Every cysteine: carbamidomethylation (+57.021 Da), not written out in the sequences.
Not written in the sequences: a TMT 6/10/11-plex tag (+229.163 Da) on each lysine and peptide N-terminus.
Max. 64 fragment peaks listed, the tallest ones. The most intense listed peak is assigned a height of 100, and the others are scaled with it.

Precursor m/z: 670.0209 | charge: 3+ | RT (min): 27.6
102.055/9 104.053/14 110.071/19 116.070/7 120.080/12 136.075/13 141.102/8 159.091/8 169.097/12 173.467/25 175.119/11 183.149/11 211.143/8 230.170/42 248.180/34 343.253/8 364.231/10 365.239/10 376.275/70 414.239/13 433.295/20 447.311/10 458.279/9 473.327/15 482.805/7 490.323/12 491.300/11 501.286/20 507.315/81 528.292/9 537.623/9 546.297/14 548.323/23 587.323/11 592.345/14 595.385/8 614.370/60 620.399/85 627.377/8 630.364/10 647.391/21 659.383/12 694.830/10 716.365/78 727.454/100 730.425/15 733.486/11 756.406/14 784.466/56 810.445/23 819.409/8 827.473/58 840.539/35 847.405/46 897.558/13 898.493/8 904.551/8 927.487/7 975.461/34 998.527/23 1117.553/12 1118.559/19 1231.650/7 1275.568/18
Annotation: {"Imm-E": 102.055, "Imm-M": 104.053, "tag ion": 230.170, "b1": 343.253, "y1": 376.275, "b2": 458.279, "y2": 507.315, "b3": 587.323, "y3": 620.399, "b4": 716.365, "y4": 733.486, "a5": 819.409, "b5": 847.405, "y6": 904.551, "b6": 975.461, "b9": 1275.568}
Sequence: IDEEMQEGNILMK - 0.99
Formula: C80[13C]8H148N18[15N]2O28S2
From protein: GB1/RHD3-type G domain-containing protein (SEY1, G0RYQ1)
Residues: 596-608
Species: Chaetomium thermophilum

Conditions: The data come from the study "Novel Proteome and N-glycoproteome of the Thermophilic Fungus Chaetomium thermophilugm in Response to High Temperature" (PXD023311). The origin of the sample is Thermochaetoides thermophila. Experimental condition: strain: CGMCC 3.17990; material: mycelium; medium: CCM medium; time: 3 days growth; temperature: 30, 50 and 55 °C mixed in one TMT set; fraction: 7. Proteins were proteolysed with trypsin. Which instrument and fragmentation? Q Exactive Plus and HCD.